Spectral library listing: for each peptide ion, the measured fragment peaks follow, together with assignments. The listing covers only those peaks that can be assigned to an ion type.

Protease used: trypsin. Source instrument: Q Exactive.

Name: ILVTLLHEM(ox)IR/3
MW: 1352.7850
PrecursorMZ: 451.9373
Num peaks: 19
102.056 2 imm E
110.072 37 imm H
158.093 3 y1-NH3
175.119 14 y1
199.181 60 a2
227.176 15 b2
288.204 5 y2
296.199 21 LVT-H2O internal
314.208 8 LVT internal
371.241 10 y3-CH4SO
380.191 3 LHE internal
500.284 27 y4-CH4SO
564.281 7 y4
637.345 100 y5-CH4SO
701.342 69 y5
750.431 52 y6-CH4SO
814.421 7 y6
863.507 25 y7-CH4SO
964.558 18 y8-CH4SO
Confidence in the match: confident, 99%

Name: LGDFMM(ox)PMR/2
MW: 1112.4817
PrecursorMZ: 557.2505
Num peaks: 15
120.081 84 imm F
171.113 37 b2
175.120 51 y1
286.141 49 b3
320.125 12 GDF internal
386.188 23 y3-NH3
403.213 41 y3
486.251 54 y4-CH4SO
550.250 24 y4
617.290 69 y5-CH4SO
681.290 22 y5
764.362 75 y6-CH4SO
879.387 41 y7-CH4SO
936.408 100 y8-CH4SO
1000.409 8 y8
Confidence in the match: fairly confident, 95%

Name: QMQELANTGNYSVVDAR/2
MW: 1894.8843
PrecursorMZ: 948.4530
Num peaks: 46
101.069 20 a1
104.054 3 imm M
136.076 5 imm Y
157.134 4 LA-CO internal
158.093 6 y1-NH3
175.119 18 y1
185.129 2 LA internal
229.130 3 y2-NH3
230.114 2 QE-CO internal
232.111 9 a2
240.098 4 QE-H2O internal
242.097 15 b2-H2O
243.079 8 b2-NH3
243.134 2 EL internal
246.156 100 y2
258.109 26 QE internal
260.107 11 b2
344.156 3 y3-NH3
353.181 3 QEL-H2O internal
361.184 8 y3
370.155 11 b3-H2O
371.139 40 b3-NH3
371.192 7 QEL internal
388.165 6 b3
389.148 8 MQE internal
460.252 8 y4
499.200 11 b4-H2O
500.182 24 b4-NH3
517.209 2 b4
559.319 5 y5
612.278 2 b5-H2O
613.271 4 b5-NH3
646.352 11 y6
809.410 6 y7
923.454 6 y8
980.477 27 y9
1063.506 2 y10-H2O
1081.531 26 y10
1178.550 6 y11-NH3
1195.575 40 y11
1249.587 11 y12-NH3
1266.613 53 y12
1362.662 3 y13-NH3
1379.690 19 y13
1508.729 13 y14
1619.778 2 y15-NH3
Confidence in the match: confident, 99%